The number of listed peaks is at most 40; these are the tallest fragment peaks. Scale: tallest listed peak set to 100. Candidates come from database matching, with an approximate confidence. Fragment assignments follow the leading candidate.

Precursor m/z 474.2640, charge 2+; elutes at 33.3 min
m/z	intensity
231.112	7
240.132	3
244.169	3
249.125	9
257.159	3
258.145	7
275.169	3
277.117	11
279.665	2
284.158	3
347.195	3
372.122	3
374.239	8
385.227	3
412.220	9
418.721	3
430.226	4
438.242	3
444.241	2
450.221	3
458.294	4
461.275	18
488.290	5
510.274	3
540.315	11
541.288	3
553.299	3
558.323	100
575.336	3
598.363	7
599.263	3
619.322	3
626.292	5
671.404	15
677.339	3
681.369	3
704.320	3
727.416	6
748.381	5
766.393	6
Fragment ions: 275.169 y2 +QK, 374.239 y3 +V, 461.275 y4 +S, 558.323 y5 +P, 279.665 y5^2+, 671.404 y6 +I, 277.117 b2 +EF, 257.159 y2-18, 258.145 y2-17, 444.241 y4-17, 540.315 y5-18, 541.288 y5-17, 249.125 a2, 284.158 int. PSV, 412.220 int. PSVQ
Best hit: EFIPSVQK, confident
PTMs: none; Formula: C44H70N10O13; Calculated monoisotopic mass: 946.5124 Da; Intensity explained: 69%; Bonds covered: 5 of 7; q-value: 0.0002; Species: Phocaeicola dorei; Residues whose order the peaks leave open: E1-F2, Q7-K8

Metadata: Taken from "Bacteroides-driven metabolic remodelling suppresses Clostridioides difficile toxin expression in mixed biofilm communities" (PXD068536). Sample origin: Phocaeicola dorei CL02T00C15. The study asks how Bacteroides species change Clostridioides difficile toxin expression in mixed biofilms. Proteomics compares Phocaeicola (Bacteroides) dorei biofilms grown alone with biofilms co-cultured with C. difficile, three biological replicates each. The sample: strain: CL02T00C15; medium: SAB+ broth. Peptides were generated by digestion with trypsin. Instrument | timsTOF Pro.